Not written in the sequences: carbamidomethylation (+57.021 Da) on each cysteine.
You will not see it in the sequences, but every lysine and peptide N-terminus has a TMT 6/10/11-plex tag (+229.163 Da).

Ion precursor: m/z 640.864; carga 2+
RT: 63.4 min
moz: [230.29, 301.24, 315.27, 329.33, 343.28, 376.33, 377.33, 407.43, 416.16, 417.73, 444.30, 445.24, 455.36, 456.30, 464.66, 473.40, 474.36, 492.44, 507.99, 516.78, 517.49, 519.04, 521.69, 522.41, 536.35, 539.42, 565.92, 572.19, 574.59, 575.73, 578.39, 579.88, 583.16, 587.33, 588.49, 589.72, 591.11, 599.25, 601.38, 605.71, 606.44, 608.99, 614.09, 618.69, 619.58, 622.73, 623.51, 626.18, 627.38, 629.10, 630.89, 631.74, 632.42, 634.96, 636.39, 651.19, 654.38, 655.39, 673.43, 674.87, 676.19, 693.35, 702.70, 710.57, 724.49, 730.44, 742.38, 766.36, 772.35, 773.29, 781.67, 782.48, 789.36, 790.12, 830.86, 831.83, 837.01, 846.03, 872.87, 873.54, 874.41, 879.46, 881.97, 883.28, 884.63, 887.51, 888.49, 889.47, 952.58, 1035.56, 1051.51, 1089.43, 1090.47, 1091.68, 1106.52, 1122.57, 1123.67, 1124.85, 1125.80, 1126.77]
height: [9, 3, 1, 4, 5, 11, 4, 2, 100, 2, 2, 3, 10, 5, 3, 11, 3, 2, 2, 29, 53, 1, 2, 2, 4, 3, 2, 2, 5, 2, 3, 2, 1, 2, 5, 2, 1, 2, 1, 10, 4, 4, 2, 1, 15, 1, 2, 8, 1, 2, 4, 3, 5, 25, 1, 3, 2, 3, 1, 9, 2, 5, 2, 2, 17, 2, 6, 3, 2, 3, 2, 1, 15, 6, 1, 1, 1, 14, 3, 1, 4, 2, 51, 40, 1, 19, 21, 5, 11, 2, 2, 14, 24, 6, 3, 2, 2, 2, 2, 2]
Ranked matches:
1. VYYSPPVAR: probable
Modifications: only the fixed ones | Calculated monoisotopic mass: 1279.7128 Da | Explained intensity: 11% | Neutral mass: 1279.713 Da | Order not fixed by the main ion series: P5-A8
Peaks accounted for:
ion	m/z
a1	301.24
b1	329.33
b2	492.44
y5	539.42
y6	626.18
b3	655.39
b4-H2O	724.49
b4	742.38
y7-NH3	772.35
y7	789.36
y8	952.58
b8	1106.52

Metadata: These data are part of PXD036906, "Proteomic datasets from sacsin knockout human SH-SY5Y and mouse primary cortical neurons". This sample is of Mus musculus origin. Proteins were proteolysed with trypsin. Fragmentation was done with CID. Fragments were measured at unit resolution, so match them within 0.5 m/z.